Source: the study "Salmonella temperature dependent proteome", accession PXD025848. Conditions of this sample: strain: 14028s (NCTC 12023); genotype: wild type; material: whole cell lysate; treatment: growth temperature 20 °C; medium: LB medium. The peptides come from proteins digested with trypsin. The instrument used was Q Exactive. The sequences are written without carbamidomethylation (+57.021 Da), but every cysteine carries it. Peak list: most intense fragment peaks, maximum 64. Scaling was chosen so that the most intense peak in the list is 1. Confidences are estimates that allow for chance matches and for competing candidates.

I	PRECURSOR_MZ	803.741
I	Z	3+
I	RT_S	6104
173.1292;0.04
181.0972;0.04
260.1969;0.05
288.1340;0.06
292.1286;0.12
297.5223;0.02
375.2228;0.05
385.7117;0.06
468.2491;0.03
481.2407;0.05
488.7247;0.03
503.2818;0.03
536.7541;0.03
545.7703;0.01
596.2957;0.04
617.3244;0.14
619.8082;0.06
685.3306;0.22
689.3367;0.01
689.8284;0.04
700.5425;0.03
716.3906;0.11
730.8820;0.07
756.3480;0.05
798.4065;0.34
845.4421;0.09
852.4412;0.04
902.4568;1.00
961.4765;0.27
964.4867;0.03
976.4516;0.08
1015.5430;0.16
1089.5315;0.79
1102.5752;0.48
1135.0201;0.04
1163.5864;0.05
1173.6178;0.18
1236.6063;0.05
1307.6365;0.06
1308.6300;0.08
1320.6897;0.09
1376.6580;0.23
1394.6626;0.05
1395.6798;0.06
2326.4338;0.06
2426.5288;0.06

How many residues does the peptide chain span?
It has 21 residues.

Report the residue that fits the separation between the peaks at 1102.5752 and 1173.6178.
The spacing of 71.0426 matches alanine (A), whose residue mass is 71.0371.

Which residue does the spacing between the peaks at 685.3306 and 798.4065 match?
Peak-to-peak difference 113.0759; matches leucine or isoleucine (L/I), residue mass 113.0841.

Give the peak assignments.
260.20 = y2, 292.13 = internal YQ, 375.22 = y3, 481.24 = b8^2, 503.28 = y4, 536.75 = b9-NH3^2, 617.32 = y5, 685.33 = b6, 689.34 = b12-NH3^2, 716.39 = y6, 798.41 = b7, 845.44 = y7, 902.46 = y8, 961.48 = b8, 1015.54 = y9, 1089.53 = b9, 1102.58 = y10, 1173.62 = y11, 1236.61 = b10, 1307.64 = b11, 1308.63 = b11+i, 1320.69 = y12, 1376.66 = b12-H2O, 1394.66 = b12

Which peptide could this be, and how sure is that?
IGRDNEIYQFASIGEVNQDLK
Conf.: almost certain, 99%
Other contenders: none in contention

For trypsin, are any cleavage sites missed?
1 left uncut: after R3.

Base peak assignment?
The peak at m/z 902.4568 is y8: the last 8 residues (GEVNQDLK), charge 1+.

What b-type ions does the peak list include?
b6, b7, b8, b9, b10, b11 and b12.

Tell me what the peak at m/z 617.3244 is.
The m/z 617.3244 peak is y5, meaning the last 5 residues (NQDLK), charge 1+.